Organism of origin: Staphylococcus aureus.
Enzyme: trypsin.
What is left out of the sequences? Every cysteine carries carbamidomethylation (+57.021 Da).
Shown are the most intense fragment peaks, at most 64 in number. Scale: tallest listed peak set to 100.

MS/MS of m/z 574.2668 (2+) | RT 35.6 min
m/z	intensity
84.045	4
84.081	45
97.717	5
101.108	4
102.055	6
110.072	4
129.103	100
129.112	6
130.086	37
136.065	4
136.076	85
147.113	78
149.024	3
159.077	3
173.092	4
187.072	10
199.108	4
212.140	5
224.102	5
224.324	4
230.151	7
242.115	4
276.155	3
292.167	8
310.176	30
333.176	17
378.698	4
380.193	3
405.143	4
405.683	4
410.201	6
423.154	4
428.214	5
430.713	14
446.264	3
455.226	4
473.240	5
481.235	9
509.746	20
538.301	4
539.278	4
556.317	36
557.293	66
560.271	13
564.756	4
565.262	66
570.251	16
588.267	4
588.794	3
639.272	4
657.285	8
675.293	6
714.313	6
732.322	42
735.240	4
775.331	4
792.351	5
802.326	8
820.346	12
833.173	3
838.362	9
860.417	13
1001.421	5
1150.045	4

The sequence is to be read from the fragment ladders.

A precursor at m/z 574.2668 with charge 2+ means a neutral mass of 1146.519 Da.

y series, C-terminal residue first, counted from water plus a proton (19.018):
y1 147.113: +128.095 = K
y2 310.176: +163.063 = Y
y4 560.271: +250.095 = a gap consistent with S + Y
y6 732.322: +172.051 = a gap consistent with D + G
y7 860.417: +128.095 = K
Gap from the last y ion to MH+: 287.11 = a gap consistent with T + W

From a start of one proton (1.007), the b ions read from the N-terminal end:
b? 187.072: +186.065 = a gap consistent with W, or A + D, or E + G
b? 473.240: +286.168 = a stretch that the mass alone does not identify
b? 588.267: +115.027 = D
b? 675.293: +87.026 = S
b? 838.362: +163.069 = Y
b? 1001.421: +163.059 = Y
Step from the final b ion to the whole peptide (MH+ - H2O): 128.09 = K

The complement of y 860.417 lies 101.04 from b 187.072: T
The complement of y 732.322 lies 57.03 from b 473.240: G

What the steps support is [186.065]TKGDSYYK; they leave the rest open.

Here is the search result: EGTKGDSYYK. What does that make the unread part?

Gap 186.065 -> EG (186.064)
The whole peptide comes to 1146.519 Da, against 1146.519 measured.

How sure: near certain, 99%
What each peak is: y1 = 147.113 | y2 = 310.176 | y4 = 560.271 | y6 = 732.322 | y7 = 860.417 | y7²⁺ = 430.713 | y8²⁺ = 481.235 | y9²⁺ = 509.746 | b2 = 187.072 | b5 = 473.240 | b6 = 588.267 | b7 = 675.293 | b8 = 838.362 | b9 = 1001.421 | y1-H2O = 129.103 | y1-NH3 = 130.086 | y2-H2O = 292.167 | y6-H2O = 714.313 | b5-H2O = 455.226 | b6-H2O = 570.251 | b7-H2O = 657.285 | b8-H2O = 820.346 | a1 = 102.055 | a2 = 159.077 | precursor-H2O²⁺ = 565.262 | int. TK-H2O = 212.140 | int. TK = 230.151 | int. GDSY = 423.154 | imm. E-H2O = 84.045 | imm. K-NH3 = 84.081 | imm. K = 101.108 | imm. Y = 136.076